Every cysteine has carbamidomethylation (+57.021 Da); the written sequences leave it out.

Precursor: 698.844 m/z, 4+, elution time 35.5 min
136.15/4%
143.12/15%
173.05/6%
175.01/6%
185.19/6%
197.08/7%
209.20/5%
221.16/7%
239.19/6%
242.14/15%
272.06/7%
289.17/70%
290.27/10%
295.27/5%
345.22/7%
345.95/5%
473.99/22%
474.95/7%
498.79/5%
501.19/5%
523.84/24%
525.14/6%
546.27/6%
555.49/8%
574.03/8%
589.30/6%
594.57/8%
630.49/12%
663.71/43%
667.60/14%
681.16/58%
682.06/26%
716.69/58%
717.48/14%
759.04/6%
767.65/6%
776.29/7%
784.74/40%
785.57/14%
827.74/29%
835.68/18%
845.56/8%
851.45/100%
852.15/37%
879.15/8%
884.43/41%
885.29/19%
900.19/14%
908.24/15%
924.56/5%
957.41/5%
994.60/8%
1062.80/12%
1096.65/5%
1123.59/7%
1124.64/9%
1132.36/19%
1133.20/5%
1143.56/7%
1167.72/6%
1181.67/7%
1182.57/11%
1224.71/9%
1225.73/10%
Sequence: AAVAEARPLDETHATLAEAGEREDNR (confidence 99%)
Modified residues: none | Elemental formula: C114H186N38O44 | Calculated monoisotopic mass: 2791.3485 Da | Intensity explained: 50% | Bonds covered: 14 of 25 | From protein: SUF system FeS assembly protein (MSMEI_3047, I7G8I2) | Location: 139-164 | Species: Mycolicibacterium smegmatis | Measured neutral mass: 2791.347 Da | Order taken from the database: E5-R7, P8-L9, H13-T15, A17-E18, A19-E21, R22-D24
Ions assigned: y1 at 175.01; y2 at 289.17; y5^2 at 345.22; y8^2 at 473.99; y10^2 at 574.03; y11^2 at 630.49; y14^3 at 523.84; y16^2 at 900.19; y17^2 at 957.41; y19^2 at 1062.80; y22^3 at 827.74; y24^3 at 884.43; b2 at 143.12; b3 at 242.14; b10 at 994.60; b11 at 1123.59; b12 at 1224.71; b15^2 at 767.65; y2-NH3 at 272.06; b4-H2O at 295.27; b13^2 or y12^2 at 681.16; y13^2 or b14^2 at 716.69; y14^2 or y21^3 at 784.74; y15^2 or b24^3 at 835.68

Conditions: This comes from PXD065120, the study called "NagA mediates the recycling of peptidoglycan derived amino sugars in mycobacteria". This one is from Mycolicibacterium smegmatis. Sample details: material: whole cells; medium: Middlebrook 7H9; time: mid-exponential phase (OD600 0.8); genotype: wild type. Enzyme: trypsin. Acquisition instrument: Orbitrap Fusion. Fragment masses are of low resolution, good to about 0.5 m/z.